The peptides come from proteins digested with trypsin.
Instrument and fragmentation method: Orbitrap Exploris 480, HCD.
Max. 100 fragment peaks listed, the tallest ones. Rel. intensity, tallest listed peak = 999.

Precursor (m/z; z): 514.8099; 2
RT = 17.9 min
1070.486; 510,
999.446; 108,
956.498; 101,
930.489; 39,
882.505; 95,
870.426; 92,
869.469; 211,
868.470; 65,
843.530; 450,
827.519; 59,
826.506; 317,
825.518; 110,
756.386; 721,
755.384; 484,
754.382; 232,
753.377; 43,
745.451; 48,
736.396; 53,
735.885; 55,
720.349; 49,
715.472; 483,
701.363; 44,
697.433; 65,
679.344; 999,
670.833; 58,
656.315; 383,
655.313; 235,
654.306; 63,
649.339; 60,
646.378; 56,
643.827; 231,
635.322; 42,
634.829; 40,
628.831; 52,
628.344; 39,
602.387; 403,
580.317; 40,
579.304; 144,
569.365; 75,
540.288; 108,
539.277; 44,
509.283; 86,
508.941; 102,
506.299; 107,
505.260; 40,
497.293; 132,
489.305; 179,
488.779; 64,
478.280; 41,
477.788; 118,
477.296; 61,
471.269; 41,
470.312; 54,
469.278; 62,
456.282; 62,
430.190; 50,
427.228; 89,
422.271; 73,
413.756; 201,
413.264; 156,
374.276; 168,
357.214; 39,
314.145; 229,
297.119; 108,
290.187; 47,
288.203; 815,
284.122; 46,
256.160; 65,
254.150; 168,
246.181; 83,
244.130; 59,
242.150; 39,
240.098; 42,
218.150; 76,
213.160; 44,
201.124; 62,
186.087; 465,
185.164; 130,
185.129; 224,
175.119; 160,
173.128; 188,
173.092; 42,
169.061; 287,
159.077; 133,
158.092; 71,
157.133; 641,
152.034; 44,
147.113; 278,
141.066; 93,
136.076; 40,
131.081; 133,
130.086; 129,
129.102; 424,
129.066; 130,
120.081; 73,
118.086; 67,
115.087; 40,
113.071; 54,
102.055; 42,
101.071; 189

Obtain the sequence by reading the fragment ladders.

Precursor m/z 514.8099, charge 2+, neutral mass 1027.605 Da.

y series (read from the C-terminus; start 19.018, water plus a proton):
y1 147.113: +128.095 = K
y2 246.181: +99.068 = V
y3 374.276: +128.095 = K
y4 489.305: +115.029 = D
y5 602.387: +113.082 = L/I
y6 715.472: +113.085 = L/I
y7 843.530: +128.058 = Q
From the last y ion up to MH+: 185.08 = a mass that would fit A + N, or G + Q

Reading the b ions from the N-terminus, with a proton (1.007) as the start:
b2 186.087: +185.080 = a mass that would fit A + N, or G + Q
b3 314.145: +128.058 = Q
b4 427.228: +113.083 = L/I
b ion 882.505: +455.277 = an unread stretch
Going from the last b ion to the whole peptide (MH+ minus water): 128.10 = K

That gives {185.080}QLLDKVK; these steps do not settle the rest. Any L could be I.

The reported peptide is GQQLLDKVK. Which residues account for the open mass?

Gap 185.080 -> GQ (185.080)
The whole peptide comes to 1027.603 Da, against 1027.605 measured.

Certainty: very strong
Fragment assignments: {"101.071": "immonium Q", "129.102": "y1-18", "130.086": "y1-17", "147.113": "y1", "158.092": "a2", "169.061": "b2-17", "186.087": "b2", "246.181": "y2", "297.119": "b3-17", "314.145": "b3", "357.214": "LDK internal", "374.276": "y3", "413.264": "y7-18^2", "413.756": "y7-17^2", "422.271": "y7^2", "427.228": "b4", "456.282": "LDKV internal", "477.296": "y8-18^2", "477.788": "y8-17^2", "489.305": "y4", "506.299": "parent-17^2", "602.387": "y5", "715.472": "y6", "825.518": "y7-18", "826.506": "y7-17", "843.530": "y7", "882.505": "b8"}